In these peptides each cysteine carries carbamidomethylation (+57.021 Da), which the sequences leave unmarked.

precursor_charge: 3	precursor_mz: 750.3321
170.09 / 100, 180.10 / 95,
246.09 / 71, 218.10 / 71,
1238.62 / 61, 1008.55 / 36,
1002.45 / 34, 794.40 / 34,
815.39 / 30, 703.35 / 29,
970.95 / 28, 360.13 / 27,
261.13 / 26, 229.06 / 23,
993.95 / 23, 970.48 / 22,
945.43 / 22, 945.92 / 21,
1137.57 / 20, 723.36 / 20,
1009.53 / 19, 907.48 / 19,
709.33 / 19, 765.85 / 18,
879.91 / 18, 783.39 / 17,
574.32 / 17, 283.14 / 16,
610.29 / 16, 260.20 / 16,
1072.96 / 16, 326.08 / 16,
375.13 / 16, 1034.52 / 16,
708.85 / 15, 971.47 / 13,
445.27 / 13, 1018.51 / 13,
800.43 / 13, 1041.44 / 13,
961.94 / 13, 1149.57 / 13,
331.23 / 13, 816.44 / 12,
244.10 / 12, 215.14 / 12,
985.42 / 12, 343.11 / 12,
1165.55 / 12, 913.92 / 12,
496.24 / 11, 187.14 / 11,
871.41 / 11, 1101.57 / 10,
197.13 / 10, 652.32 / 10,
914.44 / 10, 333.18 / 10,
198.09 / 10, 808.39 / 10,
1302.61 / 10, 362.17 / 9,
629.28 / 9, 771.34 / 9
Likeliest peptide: NMNMEVNNHMAM[+15.9949]IEENAIK (fair); NMNMEVNNHM[+15.9949]AMIEENAIK (speculative)
Source protein: Translation initiation factor IF-2 (infB, A0ABM5LWF1) | Protein's organism: Bacillus atrophaeus | Measured neutral mass: 2247.974 Da
Labelled peaks (first sequence):
170.09 / 100 [none], 180.10 / 95 [none],
246.09 / 71 [b2], 218.10 / 71 [a2],
1238.62 / 61 [y11-CH4SO], 1008.55 / 36 [none],
1002.45 / 34 [y17++], 794.40 / 34 [none],
815.39 / 30 [y14++], 703.35 / 29 [y6],
970.95 / 28 [none], 360.13 / 27 [b3],
261.13 / 26 [none], 229.06 / 23 [b2-NH3],
993.95 / 23 [y17-NH3++], 970.48 / 22 [none],
945.43 / 22 [y16++], 945.92 / 21 [none],
1137.57 / 20 [none], 723.36 / 20 [none],
1009.53 / 19 [none], 907.48 / 19 [none],
709.33 / 19 [none], 765.85 / 18 [y13++],
879.91 / 18 [y15++], 783.39 / 17 [y14-CH4SO++],
574.32 / 17 [y5], 283.14 / 16 [none],
610.29 / 16 [none], 260.20 / 16 [y2],
1072.96 / 16 [none], 326.08 / 16 [none],
375.13 / 16 [internal NME], 1034.52 / 16 [y9],
708.85 / 15 [y12++], 971.47 / 13 [none],
445.27 / 13 [y4], 1018.51 / 13 [none],
800.43 / 13 [none], 1041.44 / 13 [none],
961.94 / 13 [none], 1149.57 / 13 [none],
331.23 / 13 [y3], 816.44 / 12 [y7],
244.10 / 12 [none], 215.14 / 12 [none],
985.42 / 12 [none], 343.11 / 12 [b3-NH3],
1165.55 / 12 [y10], 913.92 / 12 [none],
496.24 / 11 [none], 187.14 / 11 [none],
871.41 / 11 [y15-NH3++], 1101.57 / 10 [none],
197.13 / 10 [none], 652.32 / 10 [none],
914.44 / 10 [none], 333.18 / 10 [none],
198.09 / 10 [none], 808.39 / 10 [none],
1302.61 / 10 [y11], 362.17 / 9 [none],
629.28 / 9 [none], 771.34 / 9 [none]

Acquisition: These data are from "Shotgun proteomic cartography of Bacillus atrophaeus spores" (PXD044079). Material from Bacillus atrophaeus ATCC 9372 was analysed. The sample: strain: ATCC 9372; material: spores; extract: SDS-PAGE single band, trypsin digest. Enzyme: trypsin. Instrument used: Q Exactive HF.